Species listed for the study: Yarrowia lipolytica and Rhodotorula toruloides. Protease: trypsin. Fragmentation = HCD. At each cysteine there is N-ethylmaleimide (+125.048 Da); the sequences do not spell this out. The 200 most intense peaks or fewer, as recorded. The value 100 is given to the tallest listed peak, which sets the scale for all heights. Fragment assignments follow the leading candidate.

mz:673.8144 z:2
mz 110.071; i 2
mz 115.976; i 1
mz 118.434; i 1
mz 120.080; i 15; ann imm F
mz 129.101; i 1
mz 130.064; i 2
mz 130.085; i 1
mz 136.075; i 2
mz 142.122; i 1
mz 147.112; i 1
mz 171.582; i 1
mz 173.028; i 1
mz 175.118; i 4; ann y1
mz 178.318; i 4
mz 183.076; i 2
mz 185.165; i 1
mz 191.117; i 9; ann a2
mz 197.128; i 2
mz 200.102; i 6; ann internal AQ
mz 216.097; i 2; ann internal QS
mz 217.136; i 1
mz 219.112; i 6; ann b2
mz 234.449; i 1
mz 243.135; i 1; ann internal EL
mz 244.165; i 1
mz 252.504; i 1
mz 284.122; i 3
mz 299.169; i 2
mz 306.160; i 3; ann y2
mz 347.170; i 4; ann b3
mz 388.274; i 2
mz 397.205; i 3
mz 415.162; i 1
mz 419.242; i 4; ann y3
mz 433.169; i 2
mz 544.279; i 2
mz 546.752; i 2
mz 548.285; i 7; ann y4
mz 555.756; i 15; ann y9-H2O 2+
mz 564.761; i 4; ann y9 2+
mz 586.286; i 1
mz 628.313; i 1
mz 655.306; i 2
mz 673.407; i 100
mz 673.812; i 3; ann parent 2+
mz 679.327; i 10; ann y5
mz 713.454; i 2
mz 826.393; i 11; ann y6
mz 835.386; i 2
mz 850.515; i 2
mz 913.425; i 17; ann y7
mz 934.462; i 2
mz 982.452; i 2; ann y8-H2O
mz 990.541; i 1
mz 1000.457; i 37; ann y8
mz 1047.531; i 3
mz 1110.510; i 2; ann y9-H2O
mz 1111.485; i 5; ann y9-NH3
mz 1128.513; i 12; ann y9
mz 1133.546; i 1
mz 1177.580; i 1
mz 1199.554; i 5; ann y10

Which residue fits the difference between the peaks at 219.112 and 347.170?
Here the gap is 128.058, a match for glutamine (Q) with its residue mass of 128.059.

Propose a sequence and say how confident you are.
FAQSSFMELMR
Match probability: 0.99
Also possible: none

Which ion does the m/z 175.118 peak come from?
m/z 175.118 = y1; the last residue (R), charge 1+.

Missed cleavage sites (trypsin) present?
No missed cleavages.

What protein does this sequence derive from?
RHTO0S06e12222g1_1 (RHTO0S_06e12222g, A0A061B5H6, Rhodotorula toruloides), residues 301 to 311 (not unique: other genes encoding it, 2).

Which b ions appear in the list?
b2 and b3.